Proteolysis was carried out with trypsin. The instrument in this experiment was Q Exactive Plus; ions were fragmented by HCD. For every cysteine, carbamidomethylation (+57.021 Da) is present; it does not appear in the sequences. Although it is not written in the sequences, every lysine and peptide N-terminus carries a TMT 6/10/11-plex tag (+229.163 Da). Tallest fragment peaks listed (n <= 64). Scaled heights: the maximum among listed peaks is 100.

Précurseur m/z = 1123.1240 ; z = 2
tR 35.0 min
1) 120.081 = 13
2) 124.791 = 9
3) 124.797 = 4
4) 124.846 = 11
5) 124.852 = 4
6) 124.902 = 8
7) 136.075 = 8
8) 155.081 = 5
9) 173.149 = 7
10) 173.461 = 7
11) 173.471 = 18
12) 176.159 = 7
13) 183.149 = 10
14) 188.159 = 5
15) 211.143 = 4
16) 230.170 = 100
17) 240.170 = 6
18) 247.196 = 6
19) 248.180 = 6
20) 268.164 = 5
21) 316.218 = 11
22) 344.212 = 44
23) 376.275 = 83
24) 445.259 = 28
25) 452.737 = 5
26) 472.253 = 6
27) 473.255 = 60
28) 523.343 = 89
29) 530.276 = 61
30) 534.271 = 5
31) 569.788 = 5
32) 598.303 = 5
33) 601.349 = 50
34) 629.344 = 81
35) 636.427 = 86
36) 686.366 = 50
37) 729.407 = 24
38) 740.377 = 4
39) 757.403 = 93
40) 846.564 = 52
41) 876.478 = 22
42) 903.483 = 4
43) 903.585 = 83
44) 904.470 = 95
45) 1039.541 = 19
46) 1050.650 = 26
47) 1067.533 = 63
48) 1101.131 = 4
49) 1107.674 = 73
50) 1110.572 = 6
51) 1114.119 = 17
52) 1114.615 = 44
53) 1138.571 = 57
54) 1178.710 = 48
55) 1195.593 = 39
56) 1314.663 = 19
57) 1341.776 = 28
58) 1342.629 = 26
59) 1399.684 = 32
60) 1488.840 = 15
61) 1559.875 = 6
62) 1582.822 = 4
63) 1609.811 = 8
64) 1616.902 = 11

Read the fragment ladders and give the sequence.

The precursor at m/z 1123.1240 with charge 2+ has a neutral mass of 2244.233 Da.

y series, C-terminal end first, starting from the mass of water plus a proton (19.018):
y1 376.275: +357.257 = K(+229.16)
y2 523.343: +147.068 = F
y3 636.427: +113.084 = L/I
y5 846.564: +210.137 = a gap (could be L/I + P, in either order)
y6 903.585: +57.021 = G
y7 1050.650: +147.065 = F
y8 1107.674: +57.024 = G
y9 1178.710: +71.036 = A
y10 1341.776: +163.066 = Y
y11 1488.840: +147.064 = F
y12 1559.875: +71.035 = A
y13 1616.902: +57.027 = G
Between the last y ion and the whole peptide (MH+): 628.34 = residues left unassigned

b-ion ladder, read starting at the N-terminus, from a single proton (1.007):
b1 344.212: +343.205 = N with the terminal +229.16
b2 473.255: +129.043 = E
b3 530.276: +57.021 = G
b4 629.344: +99.068 = V
b5 686.366: +57.022 = G
b6 757.403: +71.037 = A
b7 904.470: +147.067 = F
b8 1067.533: +163.063 = Y
b9 1138.571: +71.038 = A
b10 1195.593: +57.022 = G
b12 1399.684: +204.091 = a gap (could be F + G, in either order)
b14 1609.811: +210.127 = a gap (could be L/I + P, in either order)
Beyond the last b ion, up to the whole peptide (MH+, less water): 617.42 = residues left unassigned

Sequence with mass gaps: NEGVGAFYAGFG{210.127}LFK. Any L could be I.

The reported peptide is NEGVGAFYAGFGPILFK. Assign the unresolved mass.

Gap 210.127 -> PI (210.137)
The whole peptide comes to 2244.235 Da, against 2244.233 measured.

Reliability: 99%
Peak identities:
m/z 230.170: cleaved tag
m/z 904.470: b7
m/z 757.403: b6
m/z 523.343: y2
m/z 636.427: y3
m/z 903.585: y6
m/z 376.275: y1
m/z 629.344: b4
m/z 1107.674: y8
m/z 1067.533: b8
m/z 530.276: b3
m/z 473.255: b2
m/z 1138.571: b9
m/z 846.564: y5
m/z 686.366: b5
m/z 601.349: a4
m/z 1178.710: y9
m/z 1114.615: p-NH3++
m/z 344.212: b1
m/z 1195.593: b10
m/z 1399.684: b12
m/z 1341.776: y10
m/z 445.259: a2
m/z 1050.650: y7
m/z 729.407: a6
m/z 876.478: a7
m/z 1039.541: a8
m/z 1114.119: p-H2O++
m/z 1488.840: y11
m/z 120.081: imm(F)
m/z 1616.902: y13
m/z 316.218: a1
m/z 183.149: PI-CO internal
m/z 1609.811: b14
m/z 136.075: imm(Y)
m/z 1559.875: y12
m/z 1110.572: a9
m/z 268.164: GPI internal
m/z 155.081: GP internal
m/z 211.143: PI internal
m/z 740.377: b6-NH3